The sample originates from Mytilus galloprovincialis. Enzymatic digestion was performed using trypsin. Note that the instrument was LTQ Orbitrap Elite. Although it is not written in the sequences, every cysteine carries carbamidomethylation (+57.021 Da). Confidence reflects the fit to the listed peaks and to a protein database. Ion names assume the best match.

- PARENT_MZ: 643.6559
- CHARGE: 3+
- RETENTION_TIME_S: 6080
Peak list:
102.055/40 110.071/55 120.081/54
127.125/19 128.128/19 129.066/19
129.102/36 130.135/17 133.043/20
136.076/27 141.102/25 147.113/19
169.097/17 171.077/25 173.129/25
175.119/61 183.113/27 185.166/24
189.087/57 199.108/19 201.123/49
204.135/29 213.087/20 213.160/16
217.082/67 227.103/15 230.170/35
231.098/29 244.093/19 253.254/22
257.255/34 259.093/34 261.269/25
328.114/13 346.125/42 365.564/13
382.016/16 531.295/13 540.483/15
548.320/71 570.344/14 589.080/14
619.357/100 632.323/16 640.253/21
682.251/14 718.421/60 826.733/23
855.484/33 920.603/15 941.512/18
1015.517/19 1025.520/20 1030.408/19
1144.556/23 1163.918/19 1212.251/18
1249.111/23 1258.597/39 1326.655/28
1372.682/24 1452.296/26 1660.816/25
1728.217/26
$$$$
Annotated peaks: 102.055 = imm(E); 110.071 = imm(H); 133.043 = imm(C(cam)); 136.076 = imm(Y); 173.129 = a2; 175.119 = y1; 183.113 = b2-H2O; 201.123 = b2; 328.114 = internal SEE-H2O; 346.125 = internal SEE; 531.295 = y4-NH3; 548.320 = y4; 619.357 = y5; 718.421 = y6; 855.484 = y7; 1015.517 = y8; 1144.556 = y9; 1258.597 = y10
Rank 1: ISEEVLNECHVAPIYR (99%)
Mods: only the fixed ones
Chemical formula: C84H133N23O27S
Precursor mass error: -0.2 ppm
Matched intensity: 40%
Protein: P-type domain-containing protein (MGAL_10B015220, A0A8B6D9K2)
Taxon: Mytilus galloprovincialis
Order not fixed by the main ion series: I1-S2, E3-L6, P13-Y15